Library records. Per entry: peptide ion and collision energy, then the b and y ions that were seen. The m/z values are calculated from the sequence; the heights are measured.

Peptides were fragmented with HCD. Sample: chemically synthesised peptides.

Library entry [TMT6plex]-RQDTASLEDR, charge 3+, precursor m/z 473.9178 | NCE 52
{175.12, 100%} y1,
{315.18, 70%} b3^2+,
{290.15, 33%} y2,
{386.27, 28%} b1,
{193.64, 19%} b1^2+,
{365.71, 12%} b4^2+,
{419.19, 12%} y3,
{619.30, 11%} y5,
{532.27, 8%} y4,
{629.36, 8%} b3,
{444.74, 6%} b6^2+,
{257.67, 5%} b2^2+,
{690.34, 5%} y6,
{791.39, 5%} y7,
{401.22, 4%} b5^2+,
{514.33, 3%} b2,
{730.40, 3%} b4,
{801.44, 3%} b5,
{906.42, 2%} y8

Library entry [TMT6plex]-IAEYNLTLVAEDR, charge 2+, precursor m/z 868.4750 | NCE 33
{343.25, 100%} b1,
{175.12, 91%} y1,
{1393.70, 85%} y12,
{543.33, 62%} b3,
{290.15, 61%} y2,
{1193.62, 54%} y10,
{820.44, 40%} b5,
{706.40, 37%} b4,
{414.29, 33%} b2,
{1030.55, 28%} y9,
{933.52, 27%} b6,
{1034.57, 26%} b7,
{1246.72, 23%} b9,
{803.43, 16%} y7,
{1147.66, 13%} b8,
{702.38, 12%} y6,
{490.23, 9%} y4

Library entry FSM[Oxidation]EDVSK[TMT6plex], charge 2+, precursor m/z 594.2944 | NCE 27
{463.31, 100%} y2,
{477.24, 32%} y6^2+,
{677.40, 32%} y4,
{562.38, 30%} y3,
{806.45, 29%} y5,
{376.28, 21%} y1,
{626.21, 16%} b5,
{520.76, 15%} y7^2+,
{511.19, 10%} b4,
{725.28, 10%} b6,
{382.14, 9%} b3,
{235.11, 3%} b2,
{953.48, 3%} y6,
{812.31, 2%} b7

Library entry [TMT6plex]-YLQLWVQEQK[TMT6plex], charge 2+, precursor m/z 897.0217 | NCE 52
{393.23, 100%} b1,
{506.32, 49%} b2,
{634.38, 47%} b3,
{376.28, 12%} y1,
{747.46, 10%} b4,
{504.33, 6%} y2,
{633.38, 5%} y3,
{933.54, 1%} b5

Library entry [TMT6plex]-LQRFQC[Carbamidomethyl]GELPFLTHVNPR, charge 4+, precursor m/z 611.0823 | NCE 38
{624.82, 100%} b8^2+,
{681.36, 98%} b9^2+,
{485.28, 46%} y4,
{622.34, 38%} y5,
{723.39, 38%} y6,
{803.42, 33%} b11^2+,
{311.67, 30%} y5^2+,
{386.21, 19%} y3,
{729.89, 19%} b10^2+,
{362.20, 13%} y6^2+,
{272.17, 12%} y2,
{836.47, 11%} y7,
{560.30, 8%} b7^2+,
{175.12, 7%} y1,
{531.79, 5%} b6^2+,
{540.80, 5%} y9^2+,
{859.97, 5%} b12^2+,
{910.49, 4%} b13^2+,
{983.54, 4%} y8,
{418.74, 3%} y7^2+,
{451.77, 3%} b5^2+,
{1080.59, 3%} y9,
{1248.64, 3%} b8,
{1361.72, 3%} b9,
{314.21, 2%} b3^2+,
{343.25, 2%} b1,
{471.31, 1%} b2,
{492.27, 1%} y8^2+,
{724.05, 1%} b16^3+